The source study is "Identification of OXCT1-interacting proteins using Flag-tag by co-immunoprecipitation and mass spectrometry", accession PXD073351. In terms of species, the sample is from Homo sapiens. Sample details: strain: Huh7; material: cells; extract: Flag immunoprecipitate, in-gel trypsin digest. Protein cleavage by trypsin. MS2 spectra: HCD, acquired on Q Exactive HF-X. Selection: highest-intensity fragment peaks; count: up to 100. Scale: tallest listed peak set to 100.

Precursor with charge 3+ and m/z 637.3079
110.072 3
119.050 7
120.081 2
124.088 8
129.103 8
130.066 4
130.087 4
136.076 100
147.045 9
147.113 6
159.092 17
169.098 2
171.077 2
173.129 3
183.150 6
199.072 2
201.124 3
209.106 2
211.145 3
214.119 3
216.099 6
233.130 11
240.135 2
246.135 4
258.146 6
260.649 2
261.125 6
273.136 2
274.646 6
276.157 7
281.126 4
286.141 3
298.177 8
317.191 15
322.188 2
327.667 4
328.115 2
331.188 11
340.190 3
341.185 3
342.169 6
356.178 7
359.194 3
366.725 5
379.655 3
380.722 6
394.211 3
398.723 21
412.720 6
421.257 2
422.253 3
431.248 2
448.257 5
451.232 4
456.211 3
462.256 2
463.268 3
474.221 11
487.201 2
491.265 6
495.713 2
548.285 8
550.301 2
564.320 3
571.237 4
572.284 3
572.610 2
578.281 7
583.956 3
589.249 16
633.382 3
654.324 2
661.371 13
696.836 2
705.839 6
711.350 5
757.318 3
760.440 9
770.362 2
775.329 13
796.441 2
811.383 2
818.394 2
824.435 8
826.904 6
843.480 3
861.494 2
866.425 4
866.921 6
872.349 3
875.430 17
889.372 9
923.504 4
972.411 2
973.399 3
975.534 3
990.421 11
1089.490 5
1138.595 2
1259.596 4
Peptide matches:
1. [Carbamidomethyl]-LSSEDKETMEKAVEEK, 30%
Fragment ions: 147.11 = y1 | 276.16 = y2 | 258.15 = b2 | 474.22 = b4 | 589.25 = b5 | 129.10 = y1-H2O | 130.09 = y1-NH3 | 240.14 = b2-H2O | 456.21 = b4-H2O | 571.24 = b5-H2O